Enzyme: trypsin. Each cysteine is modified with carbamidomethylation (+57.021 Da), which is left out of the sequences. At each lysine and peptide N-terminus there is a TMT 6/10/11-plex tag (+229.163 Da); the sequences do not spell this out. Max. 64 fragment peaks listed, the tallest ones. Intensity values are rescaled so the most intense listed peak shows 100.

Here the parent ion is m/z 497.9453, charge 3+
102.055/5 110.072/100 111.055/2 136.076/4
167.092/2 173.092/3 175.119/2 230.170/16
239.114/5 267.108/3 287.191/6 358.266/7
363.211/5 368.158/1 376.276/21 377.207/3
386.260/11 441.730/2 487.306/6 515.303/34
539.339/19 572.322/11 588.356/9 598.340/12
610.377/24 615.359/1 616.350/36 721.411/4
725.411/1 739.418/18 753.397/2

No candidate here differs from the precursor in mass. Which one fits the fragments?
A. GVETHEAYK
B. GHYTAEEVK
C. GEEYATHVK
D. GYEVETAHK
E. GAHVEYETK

A, which is GVETHEAYK.

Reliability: secure
Explained peaks: 376.276 [y_1]; 539.339 [y_2]; 610.377 [y_3]; 739.418 [y_4]; 287.191 [b_1]; 386.260 [b_2]; 515.303 [b_3]; 616.350 [b_4]; 377.207 [b_5++]; 441.730 [b_6++]; 721.411 [y_4-H2O]; 598.340 [b_4-H2O]; 358.266 [a_2]; 487.306 [a_3]; 588.356 [a_4]; 239.114 [int TH]; 267.108 [int HE]; 368.158 [int ETH]; 102.055 [imm(E)]; 110.072 [imm(H)]; 136.076 [imm(Y)]; 230.170 [cleaved tag]